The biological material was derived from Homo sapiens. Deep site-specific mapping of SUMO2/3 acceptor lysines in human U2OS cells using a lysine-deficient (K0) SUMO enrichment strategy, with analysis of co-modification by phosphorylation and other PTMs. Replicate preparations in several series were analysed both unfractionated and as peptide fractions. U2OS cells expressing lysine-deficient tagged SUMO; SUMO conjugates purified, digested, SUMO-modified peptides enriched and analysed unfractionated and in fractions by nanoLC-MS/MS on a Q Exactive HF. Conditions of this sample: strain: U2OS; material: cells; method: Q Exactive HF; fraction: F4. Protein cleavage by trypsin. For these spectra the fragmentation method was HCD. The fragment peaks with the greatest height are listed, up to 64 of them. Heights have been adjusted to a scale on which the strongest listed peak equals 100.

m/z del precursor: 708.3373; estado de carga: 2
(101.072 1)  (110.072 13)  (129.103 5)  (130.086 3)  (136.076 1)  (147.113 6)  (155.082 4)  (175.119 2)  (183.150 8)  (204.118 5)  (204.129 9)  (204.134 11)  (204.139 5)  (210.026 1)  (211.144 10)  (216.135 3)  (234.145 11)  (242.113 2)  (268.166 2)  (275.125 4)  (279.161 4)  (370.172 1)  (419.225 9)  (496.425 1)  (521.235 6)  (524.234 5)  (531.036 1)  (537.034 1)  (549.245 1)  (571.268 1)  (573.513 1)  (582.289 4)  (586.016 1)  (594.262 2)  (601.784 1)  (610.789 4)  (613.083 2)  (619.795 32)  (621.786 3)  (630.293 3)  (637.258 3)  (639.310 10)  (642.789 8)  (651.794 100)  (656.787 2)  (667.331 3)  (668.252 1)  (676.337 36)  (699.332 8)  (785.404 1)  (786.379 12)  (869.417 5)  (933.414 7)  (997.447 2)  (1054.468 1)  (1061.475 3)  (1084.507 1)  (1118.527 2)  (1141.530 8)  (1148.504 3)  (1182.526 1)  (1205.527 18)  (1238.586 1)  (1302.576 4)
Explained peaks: 147.113: y(1) | 234.145: y(2) | 419.225: y(4) | 582.289: y(5) | 639.310: y(6) | 786.379: y(7) | 933.414: y(8) | 1061.475: y(9) | 1148.504: y(10) | 1205.527: y(11) | 1302.576: y(12) | 651.794: y(12)(2+) | 211.144: b(2) | 268.166: b(3) | 630.293: b(6) | 997.447: b(9) | 1054.468: b(10) | 1182.526: b(11) | 129.103: y(1)-18 | 130.086: y(1)-17 | 216.135: y(2)-18 | 869.417: y(8)-64 | 1084.507: y(10)-64 | 1141.530: y(11)-64 | 594.262: y(11)-18(2+) | 1238.586: y(12)-64 | 619.795: y(12)-64(2+) | 642.789: y(12)-18(2+) | 1118.527: b(11)-64 | 183.150: a(2) | 676.337: prec-64(2+) | 699.332: prec-18(2+) | 155.082: int(PG) | 242.113: int(PGS) | 370.172: int(PGSQ) | 101.072: Q immonium | 136.076: Y immonium
Proposed peptide: LPGSQM(ox)FGYGQSK
How sure: 99%
PTMs: oxidation on M6
Molecular formula: C62H94N16O20S
Monoisotopic mass: 1414.6551 Da
Precursor error: +3.5 ppm
Share of listed intensity explained: 78%
Protein match: RNA-binding protein 6 (RBM6, P78332)
Residues: 413-425
Residues whose order the peaks leave open: none